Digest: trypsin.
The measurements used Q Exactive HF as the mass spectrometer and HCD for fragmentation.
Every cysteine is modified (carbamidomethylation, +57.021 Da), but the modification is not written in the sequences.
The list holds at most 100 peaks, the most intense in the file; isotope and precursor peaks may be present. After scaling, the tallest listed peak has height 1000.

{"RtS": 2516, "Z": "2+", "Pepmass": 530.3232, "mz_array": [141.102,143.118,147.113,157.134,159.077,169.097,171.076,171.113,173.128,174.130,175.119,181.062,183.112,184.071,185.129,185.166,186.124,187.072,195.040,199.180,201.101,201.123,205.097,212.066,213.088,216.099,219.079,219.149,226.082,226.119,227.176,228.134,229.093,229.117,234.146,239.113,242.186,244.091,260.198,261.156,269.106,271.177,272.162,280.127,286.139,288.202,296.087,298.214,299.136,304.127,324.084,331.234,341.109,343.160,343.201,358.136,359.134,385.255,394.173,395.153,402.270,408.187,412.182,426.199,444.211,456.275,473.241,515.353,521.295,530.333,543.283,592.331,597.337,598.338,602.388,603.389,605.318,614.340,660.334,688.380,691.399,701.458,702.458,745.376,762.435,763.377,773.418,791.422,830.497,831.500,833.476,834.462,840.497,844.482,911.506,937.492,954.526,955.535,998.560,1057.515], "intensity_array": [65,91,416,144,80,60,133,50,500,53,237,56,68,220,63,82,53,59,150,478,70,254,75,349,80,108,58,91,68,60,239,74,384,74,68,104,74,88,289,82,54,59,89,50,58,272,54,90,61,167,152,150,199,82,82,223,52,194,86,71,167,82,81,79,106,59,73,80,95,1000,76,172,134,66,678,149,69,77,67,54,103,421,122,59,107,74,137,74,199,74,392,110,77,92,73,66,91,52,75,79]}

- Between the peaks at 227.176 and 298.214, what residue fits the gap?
  That is a gap of 71.038, so it matches alanine (A) (residue mass 71.037).

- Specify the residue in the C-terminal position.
  Residue: lysine (K).

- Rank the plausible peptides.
  ILAAVASSISK (very high)

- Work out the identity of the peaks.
  147.113,y1
234.146,y2
521.295,y5
592.331,y6
691.399,y7
762.435,y8
833.476,y9
227.176,b2
298.214,b3
199.180,a2

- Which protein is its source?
  Ectonucleoside triphosphate diphosphohydrolase 1 (ENTPD1, A0AAA9SQ60), residues 199 to 209.

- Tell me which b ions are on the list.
  b2 and b3.

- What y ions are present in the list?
  y1, y2, y5, y6, y7, y8 and y9.